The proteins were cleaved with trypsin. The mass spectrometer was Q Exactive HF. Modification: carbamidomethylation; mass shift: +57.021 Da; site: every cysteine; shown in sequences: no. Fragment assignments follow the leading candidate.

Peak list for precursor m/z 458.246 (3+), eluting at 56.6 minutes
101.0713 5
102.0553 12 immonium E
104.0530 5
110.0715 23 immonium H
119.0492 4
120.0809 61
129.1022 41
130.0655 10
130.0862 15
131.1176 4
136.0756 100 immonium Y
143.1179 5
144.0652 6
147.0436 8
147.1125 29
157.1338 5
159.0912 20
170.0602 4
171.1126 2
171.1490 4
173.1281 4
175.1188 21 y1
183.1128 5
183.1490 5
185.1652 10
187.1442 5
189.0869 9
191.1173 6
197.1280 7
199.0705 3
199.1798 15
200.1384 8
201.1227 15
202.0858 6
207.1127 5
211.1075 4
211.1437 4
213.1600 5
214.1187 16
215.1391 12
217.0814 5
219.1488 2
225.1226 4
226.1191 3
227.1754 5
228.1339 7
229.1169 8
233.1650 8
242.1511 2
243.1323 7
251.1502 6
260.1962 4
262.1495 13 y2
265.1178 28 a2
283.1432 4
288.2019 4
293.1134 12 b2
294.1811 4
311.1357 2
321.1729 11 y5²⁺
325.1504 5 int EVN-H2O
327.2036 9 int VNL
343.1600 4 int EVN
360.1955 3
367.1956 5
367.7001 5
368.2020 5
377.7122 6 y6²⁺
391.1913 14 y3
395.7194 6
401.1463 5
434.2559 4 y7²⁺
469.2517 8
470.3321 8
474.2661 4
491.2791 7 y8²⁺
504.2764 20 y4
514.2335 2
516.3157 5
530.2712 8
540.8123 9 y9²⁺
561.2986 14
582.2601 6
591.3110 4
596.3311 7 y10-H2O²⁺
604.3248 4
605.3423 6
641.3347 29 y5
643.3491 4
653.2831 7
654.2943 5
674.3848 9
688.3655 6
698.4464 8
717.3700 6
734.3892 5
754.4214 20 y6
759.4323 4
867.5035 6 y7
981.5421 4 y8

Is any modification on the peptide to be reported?
Modifications to report: none.

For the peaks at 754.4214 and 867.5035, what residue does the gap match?
The gap comes to 113.0821. The residue that fits is leucine or isoleucine (L/I), residue mass 113.0841.

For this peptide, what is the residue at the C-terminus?
R (arginine).

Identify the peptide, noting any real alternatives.
YEVNLLHIESR
Confidence: 0.99
Lower-ranked matches: n/a

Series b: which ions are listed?
b2.